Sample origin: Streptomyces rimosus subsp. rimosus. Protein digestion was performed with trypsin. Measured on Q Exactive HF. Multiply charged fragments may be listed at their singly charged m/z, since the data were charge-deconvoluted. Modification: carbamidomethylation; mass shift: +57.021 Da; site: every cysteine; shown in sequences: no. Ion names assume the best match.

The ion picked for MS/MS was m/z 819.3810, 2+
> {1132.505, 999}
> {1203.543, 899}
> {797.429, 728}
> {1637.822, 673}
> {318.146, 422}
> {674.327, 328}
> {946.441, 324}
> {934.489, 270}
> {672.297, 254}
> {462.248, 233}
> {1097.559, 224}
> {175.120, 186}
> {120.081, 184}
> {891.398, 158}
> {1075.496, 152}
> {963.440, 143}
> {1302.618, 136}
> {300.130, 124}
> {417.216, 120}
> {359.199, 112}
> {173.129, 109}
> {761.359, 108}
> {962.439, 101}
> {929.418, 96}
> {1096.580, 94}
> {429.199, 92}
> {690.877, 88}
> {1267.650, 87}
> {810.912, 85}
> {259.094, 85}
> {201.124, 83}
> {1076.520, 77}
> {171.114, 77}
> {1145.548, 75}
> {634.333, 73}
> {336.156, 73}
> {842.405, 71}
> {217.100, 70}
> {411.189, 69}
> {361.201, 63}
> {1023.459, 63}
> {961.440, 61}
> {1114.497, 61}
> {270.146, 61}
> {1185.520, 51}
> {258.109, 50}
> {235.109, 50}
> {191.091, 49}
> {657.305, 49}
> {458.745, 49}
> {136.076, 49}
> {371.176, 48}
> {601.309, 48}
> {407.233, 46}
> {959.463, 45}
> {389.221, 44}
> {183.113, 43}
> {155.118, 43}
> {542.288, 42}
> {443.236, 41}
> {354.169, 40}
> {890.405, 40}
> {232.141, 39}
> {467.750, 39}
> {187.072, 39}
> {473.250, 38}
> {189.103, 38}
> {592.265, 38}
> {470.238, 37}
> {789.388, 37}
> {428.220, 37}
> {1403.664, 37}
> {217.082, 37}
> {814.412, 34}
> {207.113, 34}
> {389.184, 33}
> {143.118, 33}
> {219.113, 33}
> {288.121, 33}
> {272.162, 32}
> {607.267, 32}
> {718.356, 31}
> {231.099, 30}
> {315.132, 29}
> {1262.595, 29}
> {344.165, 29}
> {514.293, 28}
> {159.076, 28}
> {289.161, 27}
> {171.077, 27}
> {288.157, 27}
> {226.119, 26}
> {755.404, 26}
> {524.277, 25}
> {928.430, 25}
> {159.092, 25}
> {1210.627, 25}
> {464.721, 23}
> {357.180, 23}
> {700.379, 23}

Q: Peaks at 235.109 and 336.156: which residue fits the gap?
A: The gap amounts to 101.047; the matching residue is threonine (T) at residue mass 101.048.

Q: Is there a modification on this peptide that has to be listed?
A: No modifications to list.

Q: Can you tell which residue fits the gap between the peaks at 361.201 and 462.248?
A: Measured gap 101.047 versus residue mass 101.048: a match to threonine (T).

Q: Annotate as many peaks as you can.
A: 175.12 is y1, 361.20 is y2, 462.25 is y3, 674.33 is y5, 761.36 is y6, 946.44 is y8, 1132.51 is y10, 1203.54 is y11, 1302.62 is y12, 1403.66 is y13, 235.11 is b2, 336.16 is b3, 657.31 is y5-17, 928.43 is y8-18, 929.42 is y8-17, 464.72 is y8-18(2+), 1114.50 is y10-18, 217.10 is b2-18, 318.15 is b3-18, 417.22 is b4-18, 207.11 is a2, 143.12 is int(VA-28), 159.08 is int(GE-28), 171.11 is int(VA), 173.13 is int(TV-28), 183.11 is int(TV-18), 187.07 is int(GE), 201.12 is int(TV), 217.08 is int(DT), 258.11 is int(EQ), 270.15 is int(STV-18), 272.16 is int(TVA), 288.16 is int(STV), 315.13 is int(GEQ), 357.18 is int(VAGE), 120.08 is F immonium, 159.09 is W immonium

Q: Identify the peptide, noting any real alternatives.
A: {"FSTVAGEQGSPDTWR": 0.99}